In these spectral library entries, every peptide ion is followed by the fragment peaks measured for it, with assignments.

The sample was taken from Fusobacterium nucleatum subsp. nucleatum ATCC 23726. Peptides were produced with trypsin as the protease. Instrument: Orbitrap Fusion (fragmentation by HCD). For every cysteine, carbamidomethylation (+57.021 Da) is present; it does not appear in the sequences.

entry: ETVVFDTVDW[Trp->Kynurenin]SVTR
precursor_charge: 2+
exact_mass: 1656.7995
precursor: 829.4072
     peak_mz          int        label
--------------------------------------
     136.076           15
     147.113           23
     171.149           12
     173.436           65
     175.119           26           y1
     195.077           16
     213.088           71        b2-18
     231.098           29           b2
     259.078           18
     260.198           18
     277.087           18
     294.146           22
     312.158           77        b3-18
     330.168           40           b3
     372.161           24
     383.230           13
     390.171           16
     416.290           15
     440.235           12
     462.262           16           y4
     616.404           17
     635.318           16        y5-17
     652.343           49           y5
     682.375           20
     740.372           15
     741.356           12
     744.458           11
     767.379           31           y6
     815.493           37
     866.435           21           y7
     886.539           37
     924.503           18
     967.493           41           y8
    1033.601           28
    1064.500           11        y9-18
    1082.514           65           y9
    1141.611           11
    1142.637           11
    1229.583          100          y10
    1328.649           39          y11
Conf.: highly likely